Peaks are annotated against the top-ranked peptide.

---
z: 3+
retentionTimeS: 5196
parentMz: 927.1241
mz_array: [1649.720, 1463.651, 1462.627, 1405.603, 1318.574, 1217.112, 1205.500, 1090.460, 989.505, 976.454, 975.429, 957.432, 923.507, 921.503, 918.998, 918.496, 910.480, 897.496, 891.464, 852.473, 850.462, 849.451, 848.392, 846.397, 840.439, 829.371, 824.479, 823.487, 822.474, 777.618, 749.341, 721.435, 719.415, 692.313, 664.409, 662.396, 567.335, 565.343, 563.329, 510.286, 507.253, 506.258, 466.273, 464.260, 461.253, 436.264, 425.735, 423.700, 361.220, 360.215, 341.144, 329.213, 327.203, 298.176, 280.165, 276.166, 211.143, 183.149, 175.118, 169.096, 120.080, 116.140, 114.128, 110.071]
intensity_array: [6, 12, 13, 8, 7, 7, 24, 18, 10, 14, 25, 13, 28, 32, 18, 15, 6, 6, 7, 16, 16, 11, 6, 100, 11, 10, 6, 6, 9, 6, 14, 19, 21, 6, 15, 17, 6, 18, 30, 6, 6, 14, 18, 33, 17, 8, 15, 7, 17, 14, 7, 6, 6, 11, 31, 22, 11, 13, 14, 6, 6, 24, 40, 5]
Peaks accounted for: 175.118 y1; 276.166 y2; 506.258 y4; 692.313 y6; 749.341 y7; 846.397 y8; 423.700 y8^2+; 975.429 y9; 1090.460 y10; 1205.500 y11; 1318.574 y12; 1405.603 y13; 1462.627 y14; 327.203 b3; 464.260 b4; 563.329 b5; 662.396 b6; 719.415 b7; 360.215 b7^2+; 850.462 b8; 425.735 b8^2+; 921.503 b9; 461.253 b9^2+; 829.371 y8-NH3; 957.432 y9-H2O; 114.128 a1; 436.264 a4; 169.096 internal-AP; 183.149 internal-PL-CO; 211.143 internal-PL; 280.165 internal-PLS-H2O; 298.176 internal-PLS; 341.144 internal-EPGG; 110.071 H immonium
Peptide matches:
1) [Dimethyl]-LGQHVVGMAPLSVGSLDDEPGGETETR [0.90]
PTMs: dimethylation on the N-terminus; Matched intensity: 65%; Bond coverage: 19 of 26; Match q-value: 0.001; Protein match: Elongation factor Ts, mitochondrial (Tsfm, Q9CZR8); Position in protein: 255-281; Neutral mass: 2778.350 Da

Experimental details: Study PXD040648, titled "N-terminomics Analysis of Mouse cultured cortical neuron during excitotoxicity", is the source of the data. The origin of the sample is Mus musculus. The sample: strain: C57BL/6; material: primary cortical neurons (embryonic, 7 days in vitro); medium: neurobasal medium with B27; extract: N-terminal peptide enrichment (TAILS); fraction: fraction 2. The proteins underwent trypsin digestion. Which instrument and fragmentation? LTQ Orbitrap and HCD.